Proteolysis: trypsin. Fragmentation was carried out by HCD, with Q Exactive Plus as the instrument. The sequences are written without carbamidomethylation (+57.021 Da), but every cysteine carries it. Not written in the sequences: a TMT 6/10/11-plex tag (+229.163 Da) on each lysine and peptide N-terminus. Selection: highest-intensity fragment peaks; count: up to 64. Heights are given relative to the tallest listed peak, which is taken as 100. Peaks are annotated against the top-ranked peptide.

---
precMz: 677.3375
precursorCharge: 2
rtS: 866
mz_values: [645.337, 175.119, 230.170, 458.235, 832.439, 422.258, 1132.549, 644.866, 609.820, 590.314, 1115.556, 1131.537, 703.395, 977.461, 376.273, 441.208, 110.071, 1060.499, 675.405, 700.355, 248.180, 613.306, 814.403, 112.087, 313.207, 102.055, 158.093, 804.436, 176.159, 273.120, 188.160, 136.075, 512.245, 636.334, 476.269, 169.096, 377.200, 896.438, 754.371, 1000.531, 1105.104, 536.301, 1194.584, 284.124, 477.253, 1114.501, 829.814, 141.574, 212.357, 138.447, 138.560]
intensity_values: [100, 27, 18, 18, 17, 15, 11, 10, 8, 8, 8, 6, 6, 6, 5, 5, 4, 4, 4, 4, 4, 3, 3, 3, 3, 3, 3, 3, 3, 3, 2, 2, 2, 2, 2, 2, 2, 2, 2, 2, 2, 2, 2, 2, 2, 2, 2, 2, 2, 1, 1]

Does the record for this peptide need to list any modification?
Yes, it is modified: oxidation on M1.

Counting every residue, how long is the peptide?
9 residues.

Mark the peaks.
y1: 175.119
y4: 458.235
y6: 700.355
y7: 814.403
y8: 977.461
b1: 377.200
b5: 896.438
y1-17: 158.093
y2-17: 273.120
y4-17: 441.208
b2-64: 476.269
b3-64: 590.314
b4-64: 703.395
b5-64: 832.439
b7-64: 1000.531
b8-64: 1115.556
prec-64^2+: 645.337
internal PAD: 284.124
imm E: 102.055
imm R-17: 112.087
imm Y: 136.075
intact tag: 230.170

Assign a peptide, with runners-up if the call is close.
M(+15.99)YNIEPADR
Probability: 99%

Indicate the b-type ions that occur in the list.
b1 and b5.

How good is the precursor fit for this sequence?
Calculated m/z 677.3371 implies an error of +0.5 ppm.

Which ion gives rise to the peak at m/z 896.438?
That's b5 at m/z 896.438, in other words the first 5 residues (MYNIE), charge 1+.